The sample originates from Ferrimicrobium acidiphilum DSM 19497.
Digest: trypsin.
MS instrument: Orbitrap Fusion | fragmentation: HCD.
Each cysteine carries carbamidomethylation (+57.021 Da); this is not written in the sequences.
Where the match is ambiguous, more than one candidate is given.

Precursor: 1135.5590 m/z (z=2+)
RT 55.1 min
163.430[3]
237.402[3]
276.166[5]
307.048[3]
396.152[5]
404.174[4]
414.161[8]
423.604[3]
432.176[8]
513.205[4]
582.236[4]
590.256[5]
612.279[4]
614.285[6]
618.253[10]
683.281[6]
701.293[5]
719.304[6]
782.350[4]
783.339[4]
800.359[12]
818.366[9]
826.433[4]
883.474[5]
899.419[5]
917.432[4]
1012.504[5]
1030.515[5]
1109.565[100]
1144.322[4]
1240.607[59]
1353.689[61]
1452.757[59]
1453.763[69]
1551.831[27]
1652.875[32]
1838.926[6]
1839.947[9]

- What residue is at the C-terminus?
  The residue is arginine (R).

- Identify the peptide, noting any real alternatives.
  STDGAWTVVLMPEFFALETR (99%)

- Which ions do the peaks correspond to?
  y2 = 276.166, y7 = 883.474, y8 = 1012.504, y9 = 1109.565, y10 = 1240.607, y11 = 1353.689, y12 = 1452.757, y13 = 1551.831, y14 = 1652.875, y15 = 1838.926, b5 = 432.176, b6 = 618.253, b7 = 719.304, b8 = 818.366, b9 = 917.432, b10 = 1030.515, b5-H2O = 414.161, b7-H2O = 701.293, b8-H2O = 800.359, b9-H2O = 899.419, a6 = 590.256, y12 M+1 = 1453.763

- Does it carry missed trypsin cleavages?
  There are none.

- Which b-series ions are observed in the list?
  b5, b6, b7, b8, b9 and b10.